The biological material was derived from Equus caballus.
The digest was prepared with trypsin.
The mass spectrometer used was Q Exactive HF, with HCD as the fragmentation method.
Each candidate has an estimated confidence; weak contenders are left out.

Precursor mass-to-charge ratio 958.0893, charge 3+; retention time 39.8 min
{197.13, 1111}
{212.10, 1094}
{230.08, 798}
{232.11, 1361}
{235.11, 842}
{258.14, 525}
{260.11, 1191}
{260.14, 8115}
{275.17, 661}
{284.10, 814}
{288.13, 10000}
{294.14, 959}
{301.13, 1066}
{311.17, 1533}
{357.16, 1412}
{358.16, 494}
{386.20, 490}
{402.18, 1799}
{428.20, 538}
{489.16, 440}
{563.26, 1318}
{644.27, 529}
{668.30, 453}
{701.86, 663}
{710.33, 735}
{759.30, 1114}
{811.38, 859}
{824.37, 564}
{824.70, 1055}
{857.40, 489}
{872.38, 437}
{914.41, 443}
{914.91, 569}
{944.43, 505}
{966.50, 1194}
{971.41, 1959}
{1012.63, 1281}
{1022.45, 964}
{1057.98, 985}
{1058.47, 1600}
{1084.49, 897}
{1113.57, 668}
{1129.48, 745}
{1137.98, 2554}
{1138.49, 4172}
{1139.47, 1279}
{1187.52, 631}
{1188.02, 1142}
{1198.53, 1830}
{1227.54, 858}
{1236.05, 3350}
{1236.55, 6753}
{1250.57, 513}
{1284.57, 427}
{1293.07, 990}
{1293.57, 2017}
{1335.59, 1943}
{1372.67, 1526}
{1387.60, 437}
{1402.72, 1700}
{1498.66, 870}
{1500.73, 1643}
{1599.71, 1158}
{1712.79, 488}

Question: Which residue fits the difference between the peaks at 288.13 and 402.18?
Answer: The spacing of 114.05 matches asparagine (N), whose residue mass is 114.04.

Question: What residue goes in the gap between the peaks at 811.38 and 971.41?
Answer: The spacing comes out at 160.03. That corresponds to cysteine (C) with carbamidomethylation, residue mass 160.03.

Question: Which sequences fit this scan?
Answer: TWNPVC(+57.02)ATDDITYHNIC(+57.02)TFC(+57.02)QQK
ID confidence: 0.99
Next best: -

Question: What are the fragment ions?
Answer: 197.13 PV internal | 212.10 NP internal | 232.11 VC(+57.02)-CO internal | 258.14 y2-NH3 | 260.11 VC(+57.02) internal | 260.14 a2 | 275.17 y2 | 288.13 b2 | 301.13 WN internal | 311.17 NPV internal | 357.16 PVC(+57.02) internal | 386.20 y3-NH3 | 402.18 b3 | 428.20 PVC(+57.02)A internal | 563.26 y4 | 644.27 PVC(+57.02)ATD internal | 668.30 y10^2 | 710.33 y5 | 811.38 y6 | 914.41 y14^2 | 914.91 y14^2 isotope | 971.41 y7 | 1022.45 y16^2 | 1057.98 y17^2 | 1058.47 y17^2 isotope | 1084.49 y8 | 1129.48 y18-NH3^2 | 1137.98 y18^2 | 1138.49 y18^2 isotope | 1187.52 y19^2 | 1188.02 y19^2 isotope | 1198.53 y9 | 1227.54 y20-NH3^2 | 1236.05 y20^2 | 1236.55 y20^2 isotope | 1293.07 y21^2 | 1293.57 y21^2 isotope | 1335.59 y10 | 1498.66 y11 | 1599.71 y12 | 1712.79 y13

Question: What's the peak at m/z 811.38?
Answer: m/z 811.38, ion y6, the last 6 residues (TFCQQK), charge 1+.